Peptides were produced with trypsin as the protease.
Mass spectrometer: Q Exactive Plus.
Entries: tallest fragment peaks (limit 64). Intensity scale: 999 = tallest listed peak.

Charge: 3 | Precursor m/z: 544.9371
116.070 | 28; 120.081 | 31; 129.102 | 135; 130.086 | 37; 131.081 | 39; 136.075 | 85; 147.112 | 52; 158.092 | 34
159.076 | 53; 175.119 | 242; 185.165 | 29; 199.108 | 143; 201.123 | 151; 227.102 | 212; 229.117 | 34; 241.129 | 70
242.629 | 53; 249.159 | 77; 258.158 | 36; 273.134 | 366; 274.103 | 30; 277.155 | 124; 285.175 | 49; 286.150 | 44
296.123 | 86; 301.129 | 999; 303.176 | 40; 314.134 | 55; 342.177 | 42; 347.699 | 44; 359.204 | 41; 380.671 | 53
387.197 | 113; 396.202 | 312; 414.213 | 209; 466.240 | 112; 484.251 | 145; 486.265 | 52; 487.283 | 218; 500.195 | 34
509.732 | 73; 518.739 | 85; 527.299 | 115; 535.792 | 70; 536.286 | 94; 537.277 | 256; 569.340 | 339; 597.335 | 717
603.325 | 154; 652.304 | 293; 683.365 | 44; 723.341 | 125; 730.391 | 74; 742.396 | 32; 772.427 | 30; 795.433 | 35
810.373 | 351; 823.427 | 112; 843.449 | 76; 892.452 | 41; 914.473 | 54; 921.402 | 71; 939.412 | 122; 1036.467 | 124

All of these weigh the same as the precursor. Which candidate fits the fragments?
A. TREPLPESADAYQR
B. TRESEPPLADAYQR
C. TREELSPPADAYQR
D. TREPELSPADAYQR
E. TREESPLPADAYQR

A, TREPLPESADAYQR. b and y ions matched to peaks: 17 for A, 8 for B, 8 for C, 10 for D and 8 for E.

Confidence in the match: 0.99
Labelled peaks:
b5 597.335
y7 810.373
a5 569.340
y5 652.304
y4 537.277
y1 175.119
internal EP 227.102
b4 484.251
internal EP-28 199.108
y6 723.341
y9 1036.467
y8 939.412
b3 387.197
y3 466.240
b7 823.427
internal PES-18 296.123
y9^2 518.739
imm Y 136.075
y9-18^2 509.732
y8-18 921.402
b2-17 241.129
internal PES 314.134
b4^2 242.629
internal SA 159.076
b6^2 347.699
y2-17 286.150
a3 359.204
b8-18 892.452
y2 303.176
internal SA-28 131.081
b2 258.158
a7 795.433
internal PESAD 500.195
y1-17 158.092
internal SAD 274.103